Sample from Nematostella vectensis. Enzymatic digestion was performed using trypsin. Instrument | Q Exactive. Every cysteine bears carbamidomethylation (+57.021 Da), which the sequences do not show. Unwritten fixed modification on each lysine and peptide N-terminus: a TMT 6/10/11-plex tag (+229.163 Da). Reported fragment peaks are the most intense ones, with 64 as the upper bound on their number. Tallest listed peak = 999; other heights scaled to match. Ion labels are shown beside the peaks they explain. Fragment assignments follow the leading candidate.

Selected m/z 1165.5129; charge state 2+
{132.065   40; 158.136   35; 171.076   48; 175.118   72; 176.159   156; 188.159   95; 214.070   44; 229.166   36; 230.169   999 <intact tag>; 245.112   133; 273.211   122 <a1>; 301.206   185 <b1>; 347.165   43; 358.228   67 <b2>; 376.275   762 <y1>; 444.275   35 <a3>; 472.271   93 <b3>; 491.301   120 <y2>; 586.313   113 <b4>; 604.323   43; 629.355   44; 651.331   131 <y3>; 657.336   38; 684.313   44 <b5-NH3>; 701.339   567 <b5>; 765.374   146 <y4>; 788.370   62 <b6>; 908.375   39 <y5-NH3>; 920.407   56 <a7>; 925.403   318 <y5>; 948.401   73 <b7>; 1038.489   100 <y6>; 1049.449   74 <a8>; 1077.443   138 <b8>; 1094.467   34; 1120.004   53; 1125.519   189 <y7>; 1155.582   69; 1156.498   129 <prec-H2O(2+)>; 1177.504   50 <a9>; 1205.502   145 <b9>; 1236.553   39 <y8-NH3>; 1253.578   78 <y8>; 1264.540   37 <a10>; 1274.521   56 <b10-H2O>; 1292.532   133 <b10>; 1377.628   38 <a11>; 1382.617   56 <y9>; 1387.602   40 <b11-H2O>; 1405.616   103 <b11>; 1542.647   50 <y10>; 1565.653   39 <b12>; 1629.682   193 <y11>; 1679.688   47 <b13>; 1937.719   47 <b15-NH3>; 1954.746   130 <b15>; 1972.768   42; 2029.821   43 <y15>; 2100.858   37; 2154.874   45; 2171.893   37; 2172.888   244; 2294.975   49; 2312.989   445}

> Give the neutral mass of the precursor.
The calculation (m/z − 1.00728) × 2 returns 2329.011 Da.

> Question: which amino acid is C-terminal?
Lysine [K].

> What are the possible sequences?
AGNNDSCEQSICNCDK 0.99

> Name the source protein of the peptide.
Phospholipase A2-like central domain-containing protein (NEMVEDRAFT_v1g29089, A7RYD8), residues 77 to 92.

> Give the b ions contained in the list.
b1, b2, b3, b4, b5, b6, b7, b8, b9, b10, b11, b12, b13 and b15.

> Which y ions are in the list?
y1, y2, y3, y4, y5, y6, y7, y8, y9, y10, y11 and y15.